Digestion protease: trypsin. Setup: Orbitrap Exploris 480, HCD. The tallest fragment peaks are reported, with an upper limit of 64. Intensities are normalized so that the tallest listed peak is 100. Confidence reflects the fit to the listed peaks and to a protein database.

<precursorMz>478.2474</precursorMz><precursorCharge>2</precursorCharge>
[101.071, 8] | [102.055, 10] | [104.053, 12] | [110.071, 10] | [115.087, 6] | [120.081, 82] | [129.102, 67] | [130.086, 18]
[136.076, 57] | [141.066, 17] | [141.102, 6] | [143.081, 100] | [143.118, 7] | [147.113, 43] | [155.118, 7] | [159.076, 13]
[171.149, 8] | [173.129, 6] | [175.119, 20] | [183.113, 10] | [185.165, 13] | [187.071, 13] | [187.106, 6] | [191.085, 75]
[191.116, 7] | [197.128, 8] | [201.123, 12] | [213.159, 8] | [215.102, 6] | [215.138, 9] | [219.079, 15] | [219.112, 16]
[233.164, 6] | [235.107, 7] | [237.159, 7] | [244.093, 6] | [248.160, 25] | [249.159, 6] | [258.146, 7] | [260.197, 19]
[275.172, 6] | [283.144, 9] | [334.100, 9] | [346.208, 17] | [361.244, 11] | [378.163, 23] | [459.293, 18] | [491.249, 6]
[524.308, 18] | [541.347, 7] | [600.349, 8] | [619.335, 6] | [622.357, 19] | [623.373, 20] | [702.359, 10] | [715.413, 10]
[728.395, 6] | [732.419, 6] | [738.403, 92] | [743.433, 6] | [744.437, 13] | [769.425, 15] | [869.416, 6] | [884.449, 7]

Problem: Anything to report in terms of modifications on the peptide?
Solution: None to report.

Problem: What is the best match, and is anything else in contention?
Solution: ADFYIAQK (very strong, 99%)

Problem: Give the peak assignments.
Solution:
* 120.081 = immonium F
* 129.102 = y1-18
* 136.076 = immonium Y
* 147.113 = y1
* 622.357 = y5
* 459.293 = y4
* 130.086 = y1-17
* 346.208 = y3
* 769.425 = y6
* 159.076 = a2
* 187.071 = b2
* 101.071 = immonium Q
* 258.146 = y2-17
* 884.449 = y7
* 275.172 = y2
Likely co-fragmented peptide: SMDVYITK (2+), giving b2 219.079, y2 248.160, y3 361.244, y4 524.308, y5 623.373, y6 738.403